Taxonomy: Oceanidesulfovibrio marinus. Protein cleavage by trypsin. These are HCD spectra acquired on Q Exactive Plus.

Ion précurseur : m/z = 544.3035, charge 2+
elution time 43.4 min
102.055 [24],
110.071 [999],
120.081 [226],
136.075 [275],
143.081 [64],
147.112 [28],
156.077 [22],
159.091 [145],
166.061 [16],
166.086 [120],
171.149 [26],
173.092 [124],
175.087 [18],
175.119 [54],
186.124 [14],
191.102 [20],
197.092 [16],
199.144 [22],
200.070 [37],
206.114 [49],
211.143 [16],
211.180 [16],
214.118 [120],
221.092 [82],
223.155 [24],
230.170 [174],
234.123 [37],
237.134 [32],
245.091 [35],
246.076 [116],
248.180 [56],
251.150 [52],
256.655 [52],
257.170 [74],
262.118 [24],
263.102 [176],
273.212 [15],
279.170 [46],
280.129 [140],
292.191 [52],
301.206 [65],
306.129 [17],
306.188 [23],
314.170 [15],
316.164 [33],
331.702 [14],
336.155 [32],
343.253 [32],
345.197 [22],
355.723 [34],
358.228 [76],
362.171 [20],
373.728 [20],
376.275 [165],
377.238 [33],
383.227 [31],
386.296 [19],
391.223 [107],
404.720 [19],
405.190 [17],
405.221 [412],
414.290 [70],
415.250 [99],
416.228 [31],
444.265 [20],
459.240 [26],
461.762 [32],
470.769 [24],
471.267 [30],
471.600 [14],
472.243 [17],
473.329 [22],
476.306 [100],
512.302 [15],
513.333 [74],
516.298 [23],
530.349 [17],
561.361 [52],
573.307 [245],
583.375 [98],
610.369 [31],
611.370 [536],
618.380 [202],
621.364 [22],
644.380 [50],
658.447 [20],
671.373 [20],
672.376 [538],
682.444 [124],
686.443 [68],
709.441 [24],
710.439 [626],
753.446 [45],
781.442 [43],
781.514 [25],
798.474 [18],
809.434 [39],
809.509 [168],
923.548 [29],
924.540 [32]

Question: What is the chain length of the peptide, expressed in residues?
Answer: Residues: 7.

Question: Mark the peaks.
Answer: [(166.086, "y1 +F"), (279.170, "y2 +L"), (416.228, "y3 +H"), (345.197, "b1 +[TMT6plex]-D"), (444.265, "b2 +V"), (573.307, "b3 +E"), (672.376, "b4 +V"), (809.434, "b5 +H"), (405.221, "b5++"), (461.762, "b6++ +L"), (644.380, "a4"), (781.442, "a5"), (102.055, "immonium E"), (110.071, "immonium H"), (120.081, "immonium F"), (230.170, "intact tag")]

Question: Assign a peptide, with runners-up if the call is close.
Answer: [TMT6plex]-DVEVHLF
ID confidence: fairly confident, 90%